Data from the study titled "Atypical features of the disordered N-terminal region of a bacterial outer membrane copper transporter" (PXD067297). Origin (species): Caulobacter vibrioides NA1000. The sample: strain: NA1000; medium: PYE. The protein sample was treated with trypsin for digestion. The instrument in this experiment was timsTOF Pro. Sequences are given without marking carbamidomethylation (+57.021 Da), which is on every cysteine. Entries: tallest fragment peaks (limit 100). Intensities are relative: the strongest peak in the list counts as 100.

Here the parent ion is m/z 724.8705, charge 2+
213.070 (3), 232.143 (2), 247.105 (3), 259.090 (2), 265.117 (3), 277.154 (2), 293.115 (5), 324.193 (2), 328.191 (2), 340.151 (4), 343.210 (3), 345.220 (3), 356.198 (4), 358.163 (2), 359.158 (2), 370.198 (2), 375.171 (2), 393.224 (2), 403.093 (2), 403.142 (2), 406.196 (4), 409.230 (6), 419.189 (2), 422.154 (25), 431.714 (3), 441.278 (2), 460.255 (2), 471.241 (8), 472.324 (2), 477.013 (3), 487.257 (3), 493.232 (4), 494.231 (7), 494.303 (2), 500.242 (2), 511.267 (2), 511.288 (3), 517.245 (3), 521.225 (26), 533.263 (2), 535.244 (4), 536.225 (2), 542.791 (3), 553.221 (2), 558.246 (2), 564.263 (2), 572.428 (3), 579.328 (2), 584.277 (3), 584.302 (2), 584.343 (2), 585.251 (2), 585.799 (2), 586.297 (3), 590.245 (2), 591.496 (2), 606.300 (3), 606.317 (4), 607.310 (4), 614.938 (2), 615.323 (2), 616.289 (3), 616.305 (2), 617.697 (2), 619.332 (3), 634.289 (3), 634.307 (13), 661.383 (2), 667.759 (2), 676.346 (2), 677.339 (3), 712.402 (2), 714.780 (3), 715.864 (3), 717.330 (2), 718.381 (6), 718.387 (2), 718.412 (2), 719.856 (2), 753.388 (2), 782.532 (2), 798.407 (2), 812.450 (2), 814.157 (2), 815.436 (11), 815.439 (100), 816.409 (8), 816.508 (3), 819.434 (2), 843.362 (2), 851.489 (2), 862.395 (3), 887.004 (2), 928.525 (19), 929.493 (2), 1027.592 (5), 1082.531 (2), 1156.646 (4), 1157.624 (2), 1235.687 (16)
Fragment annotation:
232.143,y_2
259.090,internal-EE
265.117,a_2
293.115,b_2
340.151,internal-EEV-H2O
345.220,y_3
358.163,internal-EEV
422.154,b_3
471.241,internal-EEVL
487.257,internal-PFEI
493.232,a_4
521.225,b_4
634.307,b_5
715.864,precursor-H2O²⁺
718.387,y_6
798.407,y_7-NH3
815.439,y_7
928.525,y_8
1027.592,y_9
1156.646,y_10
Proposed peptide: YEEVLPPFEIGR
How sure: 99%
Modified residues: none; Matched intensity: 51%; Bond coverage: 7 of 11; Species: Caulobacter vibrioides; Precursor neutral mass: 1447.726 Da; Cleavage: one end was not made by the enzyme; Order not fixed by the main ion series: Y1-E2, P7-E9, G11-R12